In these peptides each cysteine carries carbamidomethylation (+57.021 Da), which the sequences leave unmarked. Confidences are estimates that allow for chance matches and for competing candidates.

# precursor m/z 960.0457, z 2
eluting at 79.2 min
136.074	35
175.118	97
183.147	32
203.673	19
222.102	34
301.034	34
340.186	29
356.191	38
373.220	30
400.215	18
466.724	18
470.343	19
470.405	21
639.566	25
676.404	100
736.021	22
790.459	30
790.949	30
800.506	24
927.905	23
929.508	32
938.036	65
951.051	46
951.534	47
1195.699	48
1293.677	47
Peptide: LPELDRPLGEVLLTPTR [fairly confident, 90%]
Chemical formula: C86H147N23O26; Calculated monoisotopic mass: 1918.0888 Da; Intensity explained: 51%; Protein match: Phosphoribosylformylglycinamidine cyclo-ligase (purM, A0A0K2G9D1); Location: 209-225; Taxon: Nitrospira moscoviensis
Peak identities: y1 175.118, a2 183.147, b3 340.186, y3-17 356.191, y3 373.220, y12(2+) 676.404, y14(2+) 790.459, precursor-18(2+) 951.051, precursor-17(2+) 951.534, y11 1195.699

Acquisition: Sample organism: Nitrospira moscoviensis. Sample details: run type: fraction series; strain: M-1; genome: NZ_CP011801.1; material: cells; medium: NOB mineral salts medium with nitrite; setting: membrane bioreactor, steady state; extract: soluble protein fraction, high pH reversed-phase fractionated; fraction: high pH fraction 6. The proteins had been digested by trypsin. MS instrument: Q Exactive.